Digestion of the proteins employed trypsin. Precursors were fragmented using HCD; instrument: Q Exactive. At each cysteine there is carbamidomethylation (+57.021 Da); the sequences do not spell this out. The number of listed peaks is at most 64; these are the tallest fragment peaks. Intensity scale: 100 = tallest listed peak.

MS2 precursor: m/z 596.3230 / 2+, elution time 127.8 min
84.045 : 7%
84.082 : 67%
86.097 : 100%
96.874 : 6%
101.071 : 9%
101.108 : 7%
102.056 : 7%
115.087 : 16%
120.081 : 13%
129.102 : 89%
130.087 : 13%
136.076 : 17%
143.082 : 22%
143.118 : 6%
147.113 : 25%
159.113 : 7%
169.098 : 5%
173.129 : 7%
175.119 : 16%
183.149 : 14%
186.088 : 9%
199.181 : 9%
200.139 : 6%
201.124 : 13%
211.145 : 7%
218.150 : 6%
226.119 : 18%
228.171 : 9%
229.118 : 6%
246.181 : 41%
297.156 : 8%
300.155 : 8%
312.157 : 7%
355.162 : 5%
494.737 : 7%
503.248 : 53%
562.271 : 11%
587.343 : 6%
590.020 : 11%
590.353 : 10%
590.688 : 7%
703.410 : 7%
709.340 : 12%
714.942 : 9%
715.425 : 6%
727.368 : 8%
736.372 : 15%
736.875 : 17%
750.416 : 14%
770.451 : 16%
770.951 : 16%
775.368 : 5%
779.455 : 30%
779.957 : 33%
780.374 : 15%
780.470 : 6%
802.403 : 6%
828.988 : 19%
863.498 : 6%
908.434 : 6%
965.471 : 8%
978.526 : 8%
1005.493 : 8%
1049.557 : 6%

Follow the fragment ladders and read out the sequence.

The 2+ precursor ion, m/z 596.3230, has neutral mass 1190.631 Da.

y ladder, starting at 19.018 for water plus a proton, read from the C-terminus:
y1 147.113: +128.095 = K
y2 218.150: +71.037 = A
y? 750.416: +532.266 = a gap, left open
y? 863.498: +113.082 = L/I
y? 978.526: +115.028 = D
y? 1049.557: +71.031 = A
The gap from the last y ion to the whole peptide (MH+) is 142.08, which corresponds to tentatively A + A

The steps fix (142.08 Da)ADL(532.266 Da)AK, where a mass stands for residues that they leave open. Read L as L or I.

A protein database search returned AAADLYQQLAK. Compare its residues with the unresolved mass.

AA accounts for the 142.08 gap (calc. 142.074).
YQQL accounts for the 532.266 gap (calc. 532.265).
Calculated mass 1190.630 Da; observed 1190.631 Da.

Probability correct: 99%
Explained peaks: 86.097 Imm-L/I | 129.102 y1-H2O | 84.082 Imm-K-NH3 | 147.113 y1 | 143.082 b2 | 136.076 Imm-Y | 115.087 a2 | 750.416 y6 | 201.124 y2-NH3 | 130.087 y1-NH3 | 101.071 Imm-Q | 978.526 y8 | 300.155 int(ADL) | 84.045 Imm-Q-NH3 | 101.108 Imm-K | 863.498 y7 | 218.150 y2 | 200.139 y2-H2O | 1049.557 y9